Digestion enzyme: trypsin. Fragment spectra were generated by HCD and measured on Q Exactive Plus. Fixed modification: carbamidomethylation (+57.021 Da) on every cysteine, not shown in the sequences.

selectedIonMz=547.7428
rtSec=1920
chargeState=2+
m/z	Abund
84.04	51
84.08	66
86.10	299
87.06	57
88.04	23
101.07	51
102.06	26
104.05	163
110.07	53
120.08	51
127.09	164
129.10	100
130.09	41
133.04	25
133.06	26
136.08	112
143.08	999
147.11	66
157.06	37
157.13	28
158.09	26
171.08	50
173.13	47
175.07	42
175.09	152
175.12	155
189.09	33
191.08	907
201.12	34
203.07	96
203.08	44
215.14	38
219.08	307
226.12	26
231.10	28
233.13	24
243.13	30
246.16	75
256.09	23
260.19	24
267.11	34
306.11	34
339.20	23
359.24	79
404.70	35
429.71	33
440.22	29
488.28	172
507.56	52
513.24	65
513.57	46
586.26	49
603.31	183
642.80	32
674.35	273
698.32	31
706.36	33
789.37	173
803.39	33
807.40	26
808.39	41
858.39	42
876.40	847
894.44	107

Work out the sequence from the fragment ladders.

Precursor m/z = 547.7428, charge = 2+, neutral mass = 1093.471 Da.

y series, C-terminal end first, starting from the mass of water plus a proton (19.018):
y1 175.12: +156.10 = R
y2 246.16: +71.04 = A
y3 359.24: +113.08 = L/I
y4 488.28: +129.04 = E
y5 603.31: +115.03 = D
y6 674.35: +71.04 = A
y7 789.37: +115.02 = D
y8 876.40: +87.03 = S
What is left from the last y ion to MH+: 218.08 = a gap that could be A + M(+15.99), or M + S

Reading from the N-terminal end, the b series starts at a proton (1.007):
b2 219.08: +218.07 = a gap that could be A + M(+15.99), or M + S
b3 306.11: +87.03 = S

Together the steps give [218.07 Da]SDADELAR, with each open stretch written as its mass. Each L may be isoleucine.

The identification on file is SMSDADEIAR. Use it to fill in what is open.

SM weighs 218.073, for the gap of 218.07.
Whole peptide: calculated 1093.471 Da, measured 1093.471.

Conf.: 99%
Identified fragments: imm(E-H2O) 84.04 | imm(L/I) 86.10 | imm(D) 88.04 | imm(E) 102.06 | imm(M) 104.05 | y1-NH3 158.09 | int(SD-CO) 175.07 | y1 175.12 | a2 191.08 | int(SD) 203.07 | int(EI-CO) 215.14 | b2 219.08 | int(EI) 243.13 | y2 246.16 | b3 306.11 | y3 359.24 | y4 488.28 | y5 603.31 | y6 674.35 | y7 789.37 | y8-H2O 858.39 | y8 876.40